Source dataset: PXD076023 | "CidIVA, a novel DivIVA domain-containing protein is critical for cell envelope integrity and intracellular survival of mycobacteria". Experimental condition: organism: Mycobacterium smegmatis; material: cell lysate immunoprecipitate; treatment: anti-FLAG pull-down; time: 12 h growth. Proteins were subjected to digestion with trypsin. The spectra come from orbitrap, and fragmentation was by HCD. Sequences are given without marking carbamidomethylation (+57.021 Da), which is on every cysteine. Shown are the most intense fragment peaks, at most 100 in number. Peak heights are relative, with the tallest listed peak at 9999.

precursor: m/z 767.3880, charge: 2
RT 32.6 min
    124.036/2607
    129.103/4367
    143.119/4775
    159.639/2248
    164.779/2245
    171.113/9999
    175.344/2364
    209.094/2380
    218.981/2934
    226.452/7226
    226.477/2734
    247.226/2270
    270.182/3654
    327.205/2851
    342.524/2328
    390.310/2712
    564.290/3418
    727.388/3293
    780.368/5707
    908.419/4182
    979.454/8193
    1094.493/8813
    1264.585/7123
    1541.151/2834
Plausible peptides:
1. VAVGLDAQTDGAGGFR (confidence 99%)
PTMs: none | Formula: C65H104N20O23 | Theoretical neutral mass: 1532.7583 Da | Mass error: +2.0 ppm
Ions assigned:
- a2, 143.12
- b2, 171.11
- b3, 270.18
- b4, 327.21
- y6, 564.29
- y8, 780.37
- y9, 908.42
- y10, 979.45
- y11, 1094.49
- y13, 1264.59